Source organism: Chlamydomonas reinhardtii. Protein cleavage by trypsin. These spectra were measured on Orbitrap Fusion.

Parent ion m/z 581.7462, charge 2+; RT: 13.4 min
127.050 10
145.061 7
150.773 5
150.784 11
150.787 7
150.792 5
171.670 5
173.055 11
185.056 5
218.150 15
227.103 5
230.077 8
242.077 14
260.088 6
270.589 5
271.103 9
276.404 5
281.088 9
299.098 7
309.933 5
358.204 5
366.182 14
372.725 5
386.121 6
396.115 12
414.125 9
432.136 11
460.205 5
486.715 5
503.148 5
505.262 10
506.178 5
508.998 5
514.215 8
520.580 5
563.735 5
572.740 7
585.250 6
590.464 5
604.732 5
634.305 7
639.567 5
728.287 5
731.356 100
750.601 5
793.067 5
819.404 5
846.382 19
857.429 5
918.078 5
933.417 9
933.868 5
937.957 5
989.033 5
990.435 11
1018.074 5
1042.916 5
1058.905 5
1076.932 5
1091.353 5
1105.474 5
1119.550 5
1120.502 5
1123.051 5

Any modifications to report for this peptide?
The answer is no.

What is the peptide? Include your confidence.
GDGSDPESAEAK
Confidence: 99%
Also possible: -

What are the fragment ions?
mz,ion
731.356,y7
846.382,y8
218.150,y2
366.182,y7++
242.077,internal DGS-H2O
432.136,b5
173.055,b2
990.435,y10
505.262,y5
933.417,y9
414.125,b5-H2O
514.215,internal PESAE
230.077,b3
634.305,y6
299.098,b4-H2O
145.061,a2
572.740,p-H2O++
260.088,internal DGS
585.250,internal PESAEA
486.715,y10-H2O++
227.103,internal PE

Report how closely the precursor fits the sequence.
Referenced to the computed m/z of 581.7466, the error is -0.6 ppm.